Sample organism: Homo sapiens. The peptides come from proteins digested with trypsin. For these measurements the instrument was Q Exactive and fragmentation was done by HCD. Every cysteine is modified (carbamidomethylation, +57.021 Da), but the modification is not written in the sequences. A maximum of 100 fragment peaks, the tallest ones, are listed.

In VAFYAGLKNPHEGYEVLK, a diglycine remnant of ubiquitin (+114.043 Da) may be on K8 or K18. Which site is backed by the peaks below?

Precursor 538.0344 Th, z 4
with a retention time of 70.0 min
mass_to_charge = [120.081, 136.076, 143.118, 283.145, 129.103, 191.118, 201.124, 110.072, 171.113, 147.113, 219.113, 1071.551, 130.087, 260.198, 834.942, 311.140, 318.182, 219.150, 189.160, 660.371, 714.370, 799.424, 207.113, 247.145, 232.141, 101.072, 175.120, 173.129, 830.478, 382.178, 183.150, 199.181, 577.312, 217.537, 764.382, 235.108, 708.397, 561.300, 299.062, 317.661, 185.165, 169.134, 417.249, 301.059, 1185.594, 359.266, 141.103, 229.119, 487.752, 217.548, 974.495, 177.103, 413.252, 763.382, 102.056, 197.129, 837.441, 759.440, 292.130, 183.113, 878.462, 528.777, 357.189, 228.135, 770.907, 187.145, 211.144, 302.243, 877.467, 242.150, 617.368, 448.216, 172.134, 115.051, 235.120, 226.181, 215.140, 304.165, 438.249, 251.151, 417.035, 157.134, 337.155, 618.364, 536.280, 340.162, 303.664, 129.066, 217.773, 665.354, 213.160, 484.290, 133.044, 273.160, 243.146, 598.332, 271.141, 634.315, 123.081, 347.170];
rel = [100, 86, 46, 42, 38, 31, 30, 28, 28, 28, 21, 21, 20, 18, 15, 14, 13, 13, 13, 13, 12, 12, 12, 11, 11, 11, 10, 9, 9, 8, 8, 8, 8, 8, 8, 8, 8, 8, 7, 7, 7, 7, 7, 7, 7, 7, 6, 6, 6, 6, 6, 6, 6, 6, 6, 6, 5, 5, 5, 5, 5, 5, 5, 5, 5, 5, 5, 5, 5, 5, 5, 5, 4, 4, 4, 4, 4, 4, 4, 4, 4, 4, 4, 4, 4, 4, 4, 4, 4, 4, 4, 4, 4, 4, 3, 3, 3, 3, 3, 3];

y_1 at 147.113, y_2 at 260.198 and y_9 at 1071.551 can be matched with the modification on K8, but not with it on K18. The peptide is VAFYAGLK(gg)NPHEGYEVLK; the site is K8.

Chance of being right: 99%
Peak assignments: y_1 = 147.113; y_2 = 260.198; y_3 = 359.266; y_6 = 708.397; y_7 = 837.441; y_8 = 974.495; y_8^2 = 487.752; y_9 = 1071.551; y_9^2 = 536.280; y_10 = 1185.594; y_11^2 = 714.370; y_12^2 = 770.907; y_13^2 = 799.424; y_14^2 = 834.942; b_2 = 171.113; b_3 = 318.182; y_1-H2O = 129.103; y_1-NH3 = 130.087; a_2 = 143.118; int(AG-CO) = 101.072; int(AG) = 129.066; int(VL-CO) = 185.165; int(AF-CO) = 191.118; int(EV-CO) = 201.124; int(YA-CO) = 207.113; int(VL) = 213.160; int(AF) = 219.113; int(EV) = 229.119; int(YA) = 235.108; int(PH) = 235.120; int(AGL) = 242.150; int(FY-CO) = 283.145; int(YAG) = 292.130; int(FY) = 311.140; int(K(gg)N) = 357.189; int(AFY) = 382.178; int(GLK(gg)) = 413.252; int(AGLK(gg)) = 484.290; immonium E = 102.056; immonium H = 110.072; immonium F = 120.081; immonium Y = 136.076
Likely co-fragmented peptide: VFAVVITDGR, charge 2, m/z 538.81; its peaks: y_1 = 175.120; y_2 = 232.141; b_2 = 247.145; y_3 = 347.170; b_4 = 417.249; y_4 = 448.216; y_5 = 561.300; y_6 = 660.371; y_7 = 759.440; y_8 = 830.478